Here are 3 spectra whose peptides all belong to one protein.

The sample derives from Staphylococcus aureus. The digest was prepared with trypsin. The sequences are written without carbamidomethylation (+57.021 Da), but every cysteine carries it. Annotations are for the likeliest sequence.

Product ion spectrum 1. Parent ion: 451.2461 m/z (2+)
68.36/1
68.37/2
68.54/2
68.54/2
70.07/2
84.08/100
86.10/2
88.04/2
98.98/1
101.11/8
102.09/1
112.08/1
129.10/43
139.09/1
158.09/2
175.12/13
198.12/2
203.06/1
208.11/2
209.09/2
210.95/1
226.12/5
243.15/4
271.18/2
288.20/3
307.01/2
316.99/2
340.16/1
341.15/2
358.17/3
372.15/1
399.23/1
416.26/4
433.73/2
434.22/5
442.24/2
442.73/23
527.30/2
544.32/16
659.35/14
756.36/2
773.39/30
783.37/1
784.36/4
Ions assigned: 175.12 y1, 288.20 y2, 416.26 y3, 544.32 y4, 659.35 y5, 773.39 y6, 243.15 b2, 358.17 b3, 158.09 y1-NH3, 271.18 y2-NH3, 399.23 y3-NH3, 527.30 y4-NH3, 756.36 y6-NH3, 226.12 b2-NH3, 340.16 b3-H2O, 341.15 b3-NH3, 101.11 a1, 442.24 precursor-H2O^2, 442.73 precursor-NH3^2, 372.15 DQQ internal, 84.08 K-NH3 immonium, 86.10 L/I immonium, 88.04 D immonium
Candidate sequences: {"KNDQQIR": "99%"}

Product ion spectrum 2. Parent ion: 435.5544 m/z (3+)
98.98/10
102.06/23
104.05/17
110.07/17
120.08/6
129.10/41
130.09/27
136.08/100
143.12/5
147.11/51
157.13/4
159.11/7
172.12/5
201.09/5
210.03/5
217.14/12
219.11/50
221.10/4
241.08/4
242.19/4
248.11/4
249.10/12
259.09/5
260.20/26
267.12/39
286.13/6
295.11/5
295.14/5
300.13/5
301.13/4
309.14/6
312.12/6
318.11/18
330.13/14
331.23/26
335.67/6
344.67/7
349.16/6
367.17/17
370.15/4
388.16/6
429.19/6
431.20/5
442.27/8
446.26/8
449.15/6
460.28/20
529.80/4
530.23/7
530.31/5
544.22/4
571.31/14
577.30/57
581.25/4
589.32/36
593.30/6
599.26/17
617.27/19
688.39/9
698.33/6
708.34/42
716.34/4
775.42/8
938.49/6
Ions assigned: 147.11 y1, 260.20 y2, 331.23 y3, 460.28 y4, 589.32 y5, 688.39 y6, 775.42 y7, 938.49 y8, 367.17 b3, 530.23 b4, 617.27 b5, 309.14 b5^2, 716.34 b6, 129.10 y1-H2O, 130.09 y1-NH3, 242.19 y2-H2O, 442.27 y4-H2O, 571.31 y5-H2O, 593.30 y10-H2O^2, 349.16 b3-H2O, 599.26 b5-H2O, 300.13 b5-H2O^2, 698.33 b6-H2O, 201.09 EA internal, 241.08 EE-H2O internal, 259.09 EE internal, 301.13 HY internal, 312.12 EEA-H2O internal, 330.13 EEA internal, 370.15 HYS-H2O internal, 388.16 HYS internal, 429.19 QHY internal, 102.06 E immonium, 110.07 H immonium, 136.08 Y immonium
Candidate sequences: {"TQHYSVEEAIK": "99%"}

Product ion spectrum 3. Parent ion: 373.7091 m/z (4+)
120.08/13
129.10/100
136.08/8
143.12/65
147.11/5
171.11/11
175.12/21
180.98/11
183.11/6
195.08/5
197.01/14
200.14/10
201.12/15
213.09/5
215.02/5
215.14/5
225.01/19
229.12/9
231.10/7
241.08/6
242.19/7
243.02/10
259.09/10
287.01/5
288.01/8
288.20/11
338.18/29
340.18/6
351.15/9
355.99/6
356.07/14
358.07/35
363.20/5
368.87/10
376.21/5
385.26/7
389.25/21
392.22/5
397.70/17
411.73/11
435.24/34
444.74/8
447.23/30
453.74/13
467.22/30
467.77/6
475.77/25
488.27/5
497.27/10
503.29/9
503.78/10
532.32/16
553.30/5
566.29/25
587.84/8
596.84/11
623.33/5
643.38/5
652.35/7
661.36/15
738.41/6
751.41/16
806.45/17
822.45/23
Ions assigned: 175.12 y1, 338.18 y2, 467.22 y3, 566.29 y4, 751.41 y6, 376.21 y6^2, 822.45 y7, 411.73 y7^2, 475.77 y8^2, 532.32 y9^2, 596.84 y10^2, 661.36 y11^2, 171.11 b2, 587.84 y10-H2O^2, 652.35 y11-H2O^2, 143.12 a2, 385.26 KAGK internal, 136.08 Y immonium
Candidate sequences: {"AVEEIKAGKVEYR": "99%"}

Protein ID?
Large ribosomal subunit protein uL1 (rplA, P66091).

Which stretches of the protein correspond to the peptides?
TQHYSVEEAIK (18-28), KNDQQIR (54-60), AVEEIKAGKVEYR (152-164).

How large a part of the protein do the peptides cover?
Coverage: 31 of 230 residues, 13%.